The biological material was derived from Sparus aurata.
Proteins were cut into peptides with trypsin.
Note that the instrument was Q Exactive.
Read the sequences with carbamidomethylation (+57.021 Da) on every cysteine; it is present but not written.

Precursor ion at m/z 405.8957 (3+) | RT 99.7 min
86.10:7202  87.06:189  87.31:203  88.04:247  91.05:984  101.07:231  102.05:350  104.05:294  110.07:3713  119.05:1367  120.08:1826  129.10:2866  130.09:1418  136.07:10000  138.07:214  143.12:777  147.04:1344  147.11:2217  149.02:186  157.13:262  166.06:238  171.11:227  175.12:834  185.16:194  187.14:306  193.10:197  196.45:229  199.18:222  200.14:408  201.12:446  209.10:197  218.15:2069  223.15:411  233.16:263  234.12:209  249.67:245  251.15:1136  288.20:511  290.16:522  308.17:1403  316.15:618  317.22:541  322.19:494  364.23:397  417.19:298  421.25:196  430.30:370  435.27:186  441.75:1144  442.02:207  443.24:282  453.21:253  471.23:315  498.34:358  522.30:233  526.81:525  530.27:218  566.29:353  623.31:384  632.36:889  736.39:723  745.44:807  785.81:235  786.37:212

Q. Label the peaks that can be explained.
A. 86.10 -> L/I immonium | 88.04 -> D immonium | 110.07 -> H immonium | 129.10 -> y1-H2O | 130.09 -> y1-NH3 | 136.07 -> Y immonium | 143.12 -> internal GL-CO | 147.11 -> y1 | 171.11 -> internal GL | 193.10 -> a2 | 200.14 -> y2-H2O | 201.12 -> y2-NH3 | 218.15 -> y2 | 223.15 -> internal LH-CO | 251.15 -> internal LH | 308.17 -> y6-NH3++ | 316.15 -> internal LSD | 317.22 -> y3 | 364.23 -> internal LHL | 421.25 -> internal GLHL | 430.30 -> y4 | 441.75 -> y8++ | 443.24 -> a4 | 453.21 -> internal HLSD | 471.23 -> b4 | 526.81 -> y10++ | 632.36 -> y6 | 745.44 -> y7 | 786.37 -> b7

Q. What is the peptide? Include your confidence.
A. YGLHLSDLVAK (confidence 0.99)